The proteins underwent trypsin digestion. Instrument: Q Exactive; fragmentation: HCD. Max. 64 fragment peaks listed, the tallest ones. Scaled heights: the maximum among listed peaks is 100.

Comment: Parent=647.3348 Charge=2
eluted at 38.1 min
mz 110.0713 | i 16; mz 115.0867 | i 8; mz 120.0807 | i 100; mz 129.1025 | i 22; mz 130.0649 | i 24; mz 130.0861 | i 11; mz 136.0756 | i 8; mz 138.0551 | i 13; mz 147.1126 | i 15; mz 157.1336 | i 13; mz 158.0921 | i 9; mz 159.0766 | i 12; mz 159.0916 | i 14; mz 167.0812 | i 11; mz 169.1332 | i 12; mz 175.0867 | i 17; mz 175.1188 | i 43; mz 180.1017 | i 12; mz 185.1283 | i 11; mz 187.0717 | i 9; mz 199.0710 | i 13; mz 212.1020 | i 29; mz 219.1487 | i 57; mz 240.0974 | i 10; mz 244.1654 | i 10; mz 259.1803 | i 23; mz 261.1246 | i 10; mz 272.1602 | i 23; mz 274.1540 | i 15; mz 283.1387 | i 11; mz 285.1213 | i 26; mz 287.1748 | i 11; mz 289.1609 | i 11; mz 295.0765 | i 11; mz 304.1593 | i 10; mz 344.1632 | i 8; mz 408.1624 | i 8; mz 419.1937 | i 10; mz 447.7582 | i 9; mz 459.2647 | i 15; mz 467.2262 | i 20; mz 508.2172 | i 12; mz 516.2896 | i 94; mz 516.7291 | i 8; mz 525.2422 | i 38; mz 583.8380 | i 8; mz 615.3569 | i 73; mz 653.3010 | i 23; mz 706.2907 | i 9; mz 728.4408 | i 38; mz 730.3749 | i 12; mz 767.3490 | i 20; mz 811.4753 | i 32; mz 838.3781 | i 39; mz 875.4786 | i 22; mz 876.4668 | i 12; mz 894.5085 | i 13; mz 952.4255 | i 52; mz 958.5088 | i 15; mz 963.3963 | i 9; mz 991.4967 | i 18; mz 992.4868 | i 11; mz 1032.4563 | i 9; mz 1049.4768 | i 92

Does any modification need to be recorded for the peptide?
Yes. Mods: oxidation on M4 and oxidation on M5.

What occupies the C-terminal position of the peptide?
Arginine (R)

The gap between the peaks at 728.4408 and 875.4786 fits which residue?
Here the gap is 147.0378, a match for methionine (M) with oxidation with its residue mass of 147.0354.

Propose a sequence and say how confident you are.
TGLM[Oxidation]M[Oxidation]LVGGINR [almost certain]

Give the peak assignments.
175.1188 = y1, 289.1609 = y2, 459.2647 = y4, 516.2896 = y5, 615.3569 = y6, 728.4408 = y7, 875.4786 = y8, 159.0766 = b2, 272.1602 = b3, 419.1937 = b4, 158.0921 = y1-NH3, 811.4753 = y8-CH4SO, 958.5088 = y9-CH4SO, 244.1654 = a3, 408.1624 = int(LM[Oxidation]M[Oxidation])

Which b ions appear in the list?
b2, b3 and b4.

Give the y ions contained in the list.
y1, y2, y4, y5, y6, y7 and y8.